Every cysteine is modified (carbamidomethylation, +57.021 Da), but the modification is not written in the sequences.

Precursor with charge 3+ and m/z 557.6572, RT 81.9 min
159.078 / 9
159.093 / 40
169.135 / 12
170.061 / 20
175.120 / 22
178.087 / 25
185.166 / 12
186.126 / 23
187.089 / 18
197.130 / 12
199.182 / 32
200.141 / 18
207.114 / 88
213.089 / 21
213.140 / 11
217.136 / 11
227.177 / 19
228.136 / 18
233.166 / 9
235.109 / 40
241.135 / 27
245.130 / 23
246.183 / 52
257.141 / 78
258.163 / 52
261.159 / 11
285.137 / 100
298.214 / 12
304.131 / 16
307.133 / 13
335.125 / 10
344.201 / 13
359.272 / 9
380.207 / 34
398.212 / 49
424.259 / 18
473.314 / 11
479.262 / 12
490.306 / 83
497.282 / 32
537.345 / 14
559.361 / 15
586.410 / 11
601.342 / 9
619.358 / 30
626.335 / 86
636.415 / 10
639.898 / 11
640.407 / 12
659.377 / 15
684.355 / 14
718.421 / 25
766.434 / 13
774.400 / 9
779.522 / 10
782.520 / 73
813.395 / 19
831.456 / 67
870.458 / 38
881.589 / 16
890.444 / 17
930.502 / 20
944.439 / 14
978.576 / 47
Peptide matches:
1) YASAPDGKVPVINIVK (prob. 90%)
Modifications: none
Elemental formula: C77H127N19O22
Error: +5.7 ppm
Cleavages seen: 7 of 15
Protein's organism: Bombyx mori
Residues the ladder does not order: Y1-A2, S3-A4, P5-K8, P10-I12, V15-K16
Fragment assignments: 207.114: a2+ | 235.109: b2+ | 246.183: y2+ | 304.131: b3-H2O+ | 359.272: y3+ | 473.314: y4+ | 639.898: y12++ | 782.520: y7+ | 881.589: y8+
Probable second peptide in the scan: HFIVEPFVK [z=2] - 285.137: b2+ | 490.306: y4+ | 626.335: b5+ | 718.421: y6+ | 870.458: b7+ | 978.576: y8+

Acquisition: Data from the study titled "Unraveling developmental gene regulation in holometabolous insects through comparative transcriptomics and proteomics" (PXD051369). The material is from Bombyx mori. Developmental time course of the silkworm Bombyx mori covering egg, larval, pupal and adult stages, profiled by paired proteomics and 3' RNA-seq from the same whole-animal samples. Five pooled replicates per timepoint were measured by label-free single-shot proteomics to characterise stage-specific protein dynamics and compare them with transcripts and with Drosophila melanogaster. Sample details: material: whole animal; time: egg, freshly laid (white); stage: egg. Enzymatic digestion was performed using trypsin. Data were collected with HCD fragmentation on Orbitrap Exploris 480.